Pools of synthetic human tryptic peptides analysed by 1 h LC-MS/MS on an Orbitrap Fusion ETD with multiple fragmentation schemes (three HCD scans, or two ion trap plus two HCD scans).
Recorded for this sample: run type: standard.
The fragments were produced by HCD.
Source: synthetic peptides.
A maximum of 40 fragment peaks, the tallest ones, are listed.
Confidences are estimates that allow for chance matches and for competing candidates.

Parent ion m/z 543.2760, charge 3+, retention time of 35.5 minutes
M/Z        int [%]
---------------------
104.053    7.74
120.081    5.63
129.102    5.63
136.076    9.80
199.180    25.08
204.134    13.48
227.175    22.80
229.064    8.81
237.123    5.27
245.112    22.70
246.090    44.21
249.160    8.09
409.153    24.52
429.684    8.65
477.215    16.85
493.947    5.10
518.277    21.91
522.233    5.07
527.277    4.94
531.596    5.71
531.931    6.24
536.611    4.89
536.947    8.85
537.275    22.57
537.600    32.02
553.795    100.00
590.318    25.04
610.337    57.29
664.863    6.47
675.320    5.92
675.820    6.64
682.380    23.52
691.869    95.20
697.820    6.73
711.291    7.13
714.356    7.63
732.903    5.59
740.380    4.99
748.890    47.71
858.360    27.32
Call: MNYIASSGPLFKDGK [high, 90%]
Modifications: none
Share of listed intensity explained: 65%
Bonds covered: 6 of 14
Assignments:
m/z 104.053: immonium M
m/z 120.081: immonium F
m/z 129.102: y1-H2O
m/z 136.076: immonium Y
m/z 204.134: y2
m/z 229.064: b2-NH3
m/z 246.090: b2
m/z 409.153: b3
m/z 518.277: y10++
m/z 522.233: b4
m/z 537.275: precursor-H2O+++
m/z 537.600: precursor-NH3+++
m/z 553.795: y11++
m/z 610.337: y12++
m/z 691.869: y13++
m/z 740.380: y14-NH3++
m/z 748.890: y14++